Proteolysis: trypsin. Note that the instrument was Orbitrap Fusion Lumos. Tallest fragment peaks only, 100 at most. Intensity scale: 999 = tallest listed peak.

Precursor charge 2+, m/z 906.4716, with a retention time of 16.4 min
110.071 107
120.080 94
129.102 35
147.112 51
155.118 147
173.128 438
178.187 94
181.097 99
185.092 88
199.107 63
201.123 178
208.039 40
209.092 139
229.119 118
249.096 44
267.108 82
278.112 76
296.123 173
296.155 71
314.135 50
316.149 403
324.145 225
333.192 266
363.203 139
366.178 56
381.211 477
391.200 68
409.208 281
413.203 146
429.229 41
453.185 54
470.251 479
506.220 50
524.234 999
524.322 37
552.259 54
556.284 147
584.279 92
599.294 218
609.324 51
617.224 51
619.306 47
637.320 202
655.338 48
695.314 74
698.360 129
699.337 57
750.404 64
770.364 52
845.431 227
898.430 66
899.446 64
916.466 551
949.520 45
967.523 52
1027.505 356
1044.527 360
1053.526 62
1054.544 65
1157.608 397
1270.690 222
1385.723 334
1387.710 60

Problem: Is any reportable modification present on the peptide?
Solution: No.

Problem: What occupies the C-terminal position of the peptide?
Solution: Residue: lysine (K).

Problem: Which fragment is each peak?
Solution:
110.07: immonium H
120.08: immonium F
129.10: y1-H2O
147.11: y1
173.13: int. SI-CO
185.09: int. PS
199.11: a2
201.12: int. SI
209.09: b2-H2O
229.12: int. ID
249.10: int. EH-H2O
267.11: int. EH
296.12: b3-H2O
314.14: b3
316.15: int. SID
324.15: int. HW
333.19: y2
366.18: int. VEH
409.21: b4-H2O
413.20: int. PSID
453.19: int. EHW
470.25: y3
524.23: b5-H2O
552.26: int. VEHW
599.29: y4
637.32: b6-H2O
698.36: y5
750.40: b7-H2O
845.43: y6
899.45: y7-NH3
916.47: y7
1027.51: y8-NH3
1044.53: y8
1157.61: y9
1270.69: y10
1385.72: y11

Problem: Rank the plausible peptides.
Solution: EPSIDLLQAFVEHWK
Certainty: 0.99

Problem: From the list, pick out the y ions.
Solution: y1, y2, y3, y4, y5, y6, y7, y8, y9, y10 and y11.

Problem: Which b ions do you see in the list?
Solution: b3.

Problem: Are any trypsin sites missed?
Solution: No.